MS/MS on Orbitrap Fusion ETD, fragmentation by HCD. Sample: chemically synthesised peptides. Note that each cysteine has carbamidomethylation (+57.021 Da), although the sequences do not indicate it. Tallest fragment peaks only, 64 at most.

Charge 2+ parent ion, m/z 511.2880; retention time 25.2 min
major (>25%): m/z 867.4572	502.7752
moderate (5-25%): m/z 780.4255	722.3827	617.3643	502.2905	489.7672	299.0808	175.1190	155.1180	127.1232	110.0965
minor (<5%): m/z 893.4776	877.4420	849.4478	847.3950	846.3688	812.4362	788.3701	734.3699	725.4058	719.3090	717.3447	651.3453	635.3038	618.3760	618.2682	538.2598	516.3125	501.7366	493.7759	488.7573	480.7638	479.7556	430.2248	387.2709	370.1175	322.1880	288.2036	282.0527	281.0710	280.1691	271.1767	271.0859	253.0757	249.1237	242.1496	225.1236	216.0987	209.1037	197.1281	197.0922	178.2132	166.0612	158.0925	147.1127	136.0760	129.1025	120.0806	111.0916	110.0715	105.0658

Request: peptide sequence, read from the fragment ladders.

The precursor, m/z 511.2880 with charge state 2+, has neutral mass 1020.561 Da.

Series: y; read from: C-terminus; start: water plus a proton (19.018):
y1 175.1190: +156.1012 = R
y2 288.2036: +113.0846 = L/I
y3 387.2709: +99.0673 = V
y4 516.3125: +129.0416 = E
y5 617.3643: +101.0518 = T
y6 780.4255: +163.0612 = Y
y7 867.4572: +87.0317 = S
From the last y ion to the intact peptide (MH+): 154.11 = K with the terminal +26.02

b-ion ladder, read starting at the N-terminus, from a single proton (1.007):
b1 155.1180: +154.1107 = K with the terminal +26.02
b2 242.1496: +87.0316 = S
b 635.3038: +393.1542 = unidentified residues
b 734.3699: +99.0661 = V
(MH+ - H2O) less the final b ion: 269.19 = a gap consistent with L/I + R

Matched peptide: [Delta:H(2)C(2)]-KSYTEVIR. Calculated mass: 1020.560 Da. The masses do not tell L from I, so that choice is not read from the ladders.

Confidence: high
Peak assignments: 175.1190 (y1) | 288.2036 (y2) | 387.2709 (y3) | 516.3125 (y4) | 617.3643 (y5) | 780.4255 (y6) | 867.4572 (y7) | 155.1180 (b1) | 242.1496 (b2) | 635.3038 (b5) | 734.3699 (b6) | 158.0925 (y1-17) | 271.1767 (y2-17) | 849.4478 (y7-18) | 225.1236 (b2-17) | 717.3447 (b6-17) | 127.1232 (a1) | 502.7752 (precursor-17^2) | 136.0760 (Imm-Y)